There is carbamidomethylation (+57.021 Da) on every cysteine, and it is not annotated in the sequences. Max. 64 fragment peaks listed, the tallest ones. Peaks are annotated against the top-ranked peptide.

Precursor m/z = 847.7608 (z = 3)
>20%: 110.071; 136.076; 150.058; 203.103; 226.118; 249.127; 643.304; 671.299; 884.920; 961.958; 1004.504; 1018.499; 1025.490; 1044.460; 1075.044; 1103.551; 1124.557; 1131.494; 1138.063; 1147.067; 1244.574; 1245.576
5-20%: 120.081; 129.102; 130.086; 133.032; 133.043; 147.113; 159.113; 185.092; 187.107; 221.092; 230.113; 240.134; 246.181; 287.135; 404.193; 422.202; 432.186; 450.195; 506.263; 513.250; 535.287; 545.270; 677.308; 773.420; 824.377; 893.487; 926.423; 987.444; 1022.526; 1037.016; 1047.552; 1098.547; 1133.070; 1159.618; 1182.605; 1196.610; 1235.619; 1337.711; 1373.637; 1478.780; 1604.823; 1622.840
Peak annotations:
| m/z | ion |
|---|---|
| 150.058 | y1 |
| 249.127 | y2 |
| 506.263 | y5 |
| 773.420 | y8 |
| 1159.618 | y11 |
| 1004.504 | y19(2+) |
| 203.103 | b2 |
| 671.299 | b6 |
| 926.423 | b9 |
| 1025.490 | b10 |
| 513.250 | b10(2+) |
| 1124.557 | b11 |
| 884.920 | b16(2+) |
| 961.958 | b18(2+) |
| 1018.499 | b19(2+) |
| 1075.044 | b20(2+) |
| 1103.551 | b21(2+) |
| 1147.067 | b22(2+) |
| 1196.610 | b23(2+) |
| 185.092 | b2-H2O |
| 1138.063 | b22-H2O(2+) |
| 643.304 | a6 |
| 159.113 | SV-CO internal |
| 187.107 | SV internal |
| 110.071 | Imm-H |
Potential peptides:
- TTTTEHPSAVVEETERPGIIGSVM (prob. 0.90)
Mods: none
Formula: C107H177N29O40S
Explained intensity: 56%
From protein: BnaCnng32920D protein (BnaCnng32920D, A0A078J5N2)
Organism: Brassica napus
Measured neutral mass: 2540.261 Da
Order taken from the database: T3-E5, P7-A9, T14-R16, P17-G18

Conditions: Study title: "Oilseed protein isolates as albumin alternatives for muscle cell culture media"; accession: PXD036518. Conditions of this sample: organism: Brassica napus; material: rapeseed protein isolate; extract: alkaline extraction, acid precipitation, soluble at pH 7.2, ultrafiltration 3 kDa. Cleaved with trypsin. Spectra from Orbitrap Exploris 480, fragmentation method HCD.